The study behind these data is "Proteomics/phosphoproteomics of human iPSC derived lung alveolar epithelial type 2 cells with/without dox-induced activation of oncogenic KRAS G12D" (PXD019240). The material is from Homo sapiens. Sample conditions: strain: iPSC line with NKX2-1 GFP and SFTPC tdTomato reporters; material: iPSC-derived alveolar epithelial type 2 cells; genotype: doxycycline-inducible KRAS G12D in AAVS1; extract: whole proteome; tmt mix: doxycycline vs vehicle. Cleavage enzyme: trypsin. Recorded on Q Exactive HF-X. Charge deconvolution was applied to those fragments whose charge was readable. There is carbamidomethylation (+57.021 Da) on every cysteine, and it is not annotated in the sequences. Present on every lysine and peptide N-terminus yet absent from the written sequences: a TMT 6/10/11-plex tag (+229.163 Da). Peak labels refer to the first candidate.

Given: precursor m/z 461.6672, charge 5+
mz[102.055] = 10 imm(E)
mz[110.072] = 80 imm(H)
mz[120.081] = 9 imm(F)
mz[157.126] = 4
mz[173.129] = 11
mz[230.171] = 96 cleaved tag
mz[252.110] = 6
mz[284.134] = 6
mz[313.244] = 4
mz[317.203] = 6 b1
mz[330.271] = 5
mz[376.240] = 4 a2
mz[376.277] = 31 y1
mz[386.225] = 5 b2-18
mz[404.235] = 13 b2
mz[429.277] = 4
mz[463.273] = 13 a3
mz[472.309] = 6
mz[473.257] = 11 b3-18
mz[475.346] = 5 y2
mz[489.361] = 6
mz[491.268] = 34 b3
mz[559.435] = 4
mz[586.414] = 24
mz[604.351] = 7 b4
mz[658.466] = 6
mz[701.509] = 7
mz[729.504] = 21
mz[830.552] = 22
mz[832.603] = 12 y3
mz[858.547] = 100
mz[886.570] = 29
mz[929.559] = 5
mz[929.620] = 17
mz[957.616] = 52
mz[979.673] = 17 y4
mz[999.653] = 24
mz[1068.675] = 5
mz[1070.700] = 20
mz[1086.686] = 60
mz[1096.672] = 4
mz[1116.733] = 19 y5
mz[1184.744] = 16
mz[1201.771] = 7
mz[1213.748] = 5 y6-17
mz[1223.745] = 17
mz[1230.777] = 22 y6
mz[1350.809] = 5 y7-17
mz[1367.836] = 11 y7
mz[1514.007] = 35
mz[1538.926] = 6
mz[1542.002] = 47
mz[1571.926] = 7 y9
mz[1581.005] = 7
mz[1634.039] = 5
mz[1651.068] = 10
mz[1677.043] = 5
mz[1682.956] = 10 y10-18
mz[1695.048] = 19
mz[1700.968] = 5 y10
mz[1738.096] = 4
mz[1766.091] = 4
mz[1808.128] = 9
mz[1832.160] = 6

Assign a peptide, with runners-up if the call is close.
SSSLEGFHNHFKVK - 99%